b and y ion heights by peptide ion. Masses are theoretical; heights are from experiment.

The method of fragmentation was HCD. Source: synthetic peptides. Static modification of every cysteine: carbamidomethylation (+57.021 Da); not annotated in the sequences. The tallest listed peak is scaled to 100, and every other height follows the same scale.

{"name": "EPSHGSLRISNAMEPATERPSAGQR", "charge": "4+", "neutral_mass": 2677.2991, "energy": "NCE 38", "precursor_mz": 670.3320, "mzs": [175.119, 227.103, 308.164, 314.135, 360.199, 386.215, 390.539, 431.236, 450.736, 501.260, 518.268, 536.778, 585.305, 589.799, 615.321, 625.318, 649.826, 695.360, 715.346, 724.371, 743.378, 750.865, 789.065, 792.717, 807.886, 851.402, 907.944], "intensities": [19, 3, 3, 2, 2, 15, 8, 2, 3, 5, 2, 7, 100, 2, 26, 3, 11, 6, 19, 4, 44, 8, 45, 4, 6, 9, 7], "ion": ["y1", "b2", "y6^2+", "b3", "y3", "y7^2+", "y11^3+", "y4", "y8^2+", "y9^2+", "y5", "y10^2+", "y11^2+", "b11^2+", "y6", "b12^2+", "y12^2+", "y19^3+", "y13^2+", "y20^3+", "y21^3+", "y14^2+", "y22^3+", "b23^3+", "y15^2+", "y16^2+", "y17^2+"]}

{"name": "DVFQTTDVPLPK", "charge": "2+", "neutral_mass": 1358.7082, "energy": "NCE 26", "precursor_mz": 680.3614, "mzs": [147.113, 215.103, 244.166, 357.250, 362.171, 454.302, 490.230, 499.779, 553.371, 573.314, 591.277, 668.398, 692.325, 769.445, 807.352, 870.493, 906.420, 998.552, 1116.557, 1145.620], "intensities": [2, 34, 45, 3, 17, 51, 7, 5, 16, 20, 10, 16, 3, 41, 4, 100, 7, 33, 2, 19], "ion": ["y1", "b2", "y2", "y3", "b3", "y4", "b4", "y9^2+", "y5", "y10^2+", "b5", "y6", "b6", "y7", "b7", "y8", "b8", "y9", "b10", "y10"]}

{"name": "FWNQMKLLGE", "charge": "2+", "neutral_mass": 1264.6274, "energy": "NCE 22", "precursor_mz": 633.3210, "mzs": [148.060, 205.082, 318.166, 334.155, 418.200, 431.250, 448.198, 466.747, 474.742, 531.284, 559.345, 559.787, 559.794, 576.257, 690.385, 707.297, 818.444, 835.392, 932.487, 948.476, 1061.560, 1118.566, 1118.582], "intensities": [18, 84, 21, 79, 1, 7, 12, 8, 11, 16, 22, 24, 24, 13, 28, 15, 17, 6, 100, 33, 57, 15, 15], "ion": ["y1", "y2", "y3", "b2", "b6^2+", "y4", "b3", "y8^2+", "b7^2+", "b8^2+", "y5", "y9^2+", "b9^2+", "b4", "y6", "b5", "y7", "b6", "y8", "b7", "b8", "y9", "b9"]}

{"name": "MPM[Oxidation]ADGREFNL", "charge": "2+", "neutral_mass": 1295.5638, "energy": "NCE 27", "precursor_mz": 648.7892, "mzs": [132.102, 229.101, 246.145, 376.136, 393.213, 447.173, 452.686, 526.220, 534.743, 562.200, 583.269, 735.378, 775.323, 850.405, 904.365, 921.442, 1051.434, 1068.478, 1165.531], "intensities": [2, 4, 3, 3, 1, 2, 1, 3, 4, 3, 100, 8, 1, 10, 1, 18, 3, 13, 6], "ion": ["y1", "b2", "y2", "b3", "y3", "b4", "b8^2+", "b9^2+", "y9^2+", "b5", "y10^2+", "y6", "b7", "y7", "b8", "y8", "b9", "y9", "y10"]}

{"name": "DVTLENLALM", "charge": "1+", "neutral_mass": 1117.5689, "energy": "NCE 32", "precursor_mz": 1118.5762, "mzs": [150.058, 215.103, 263.142, 316.150, 429.234, 558.277, 672.320, 785.404, 856.441], "intensities": [3, 25, 8, 81, 35, 44, 30, 100, 18], "ion": ["y1", "b2", "y2", "b3", "b4", "b5", "b6", "b7", "b8"]}

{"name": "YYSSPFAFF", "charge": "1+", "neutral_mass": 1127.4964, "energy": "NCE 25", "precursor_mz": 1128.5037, "mzs": [313.155, 327.134, 384.192, 414.166, 501.198, 628.313, 715.345, 745.319, 802.377, 816.356, 963.425, 965.440], "intensities": [4, 9, 5, 3, 4, 100, 16, 7, 4, 21, 22, 2], "ion": ["y2", "b2", "y3", "b3", "b4", "y5", "y6", "b6", "y7", "b7", "b8", "y8"]}

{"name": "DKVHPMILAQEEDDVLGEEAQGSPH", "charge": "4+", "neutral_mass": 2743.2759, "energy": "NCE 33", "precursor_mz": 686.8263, "mzs": [156.077, 244.129, 253.130, 263.124, 298.643, 340.162, 343.198, 354.679, 397.183, 411.221, 467.763, 480.257, 503.281, 525.242, 541.256, 567.310, 596.279, 631.832, 696.353, 725.321, 753.867, 802.381, 811.380, 821.434, 860.914, 911.385, 917.456, 934.518, 1005.555, 1024.469], "intensities": [100, 3, 32, 1, 2, 4, 2, 1, 14, 2, 3, 10, 4, 5, 1, 6, 9, 6, 4, 6, 3, 3, 22, 6, 7, 15, 3, 3, 4, 4], "ion": ["y1", "b2", "y2", "y5^2+", "y6^2+", "y3", "b3", "b6^2+", "y4", "b7^2+", "b8^2+", "b4", "b9^2+", "y5", "b14^3+", "b10^2+", "y6", "b11^2+", "b12^2+", "y7", "b13^2+", "b22^3+", "b14^2+", "b7", "b15^2+", "y9", "b16^2+", "b8", "b9", "y10"]}

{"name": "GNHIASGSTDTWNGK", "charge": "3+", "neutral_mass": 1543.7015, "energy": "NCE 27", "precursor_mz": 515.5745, "mzs": [147.113, 204.134, 290.646, 303.156, 309.131, 318.177, 360.669, 362.672, 411.193, 422.215, 454.709, 470.710, 493.252, 504.257, 521.233, 580.284, 605.304, 637.305, 720.331, 724.337, 821.379, 825.385, 908.411, 940.412, 965.432, 1052.464], "intensities": [6, 27, 5, 15, 36, 47, 5, 12, 12, 34, 4, 6, 36, 65, 4, 17, 98, 42, 100, 35, 39, 5, 5, 10, 3, 4], "ion": ["y1", "y2", "b6^2+", "y5^2+", "b3", "y3", "y6^2+", "b8^2+", "y7^2+", "b4", "y8^2+", "b10^2+", "b5", "y4", "b11^2+", "b6", "y5", "b7", "y6", "b8", "y7", "b9", "y8", "b10", "y9", "y10"]}

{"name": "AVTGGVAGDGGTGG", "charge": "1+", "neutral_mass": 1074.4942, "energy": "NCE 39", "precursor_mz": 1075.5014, "mzs": [133.061, 171.113, 234.108, 272.160, 291.130, 329.182, 348.151, 386.203, 463.178, 485.272, 520.200, 591.237], "intensities": [14, 41, 36, 13, 9, 7, 10, 100, 21, 14, 29, 11], "ion": ["y2", "b2", "y3", "b3", "y4", "b4", "y5", "b5", "y6", "b6", "y7", "y8"]}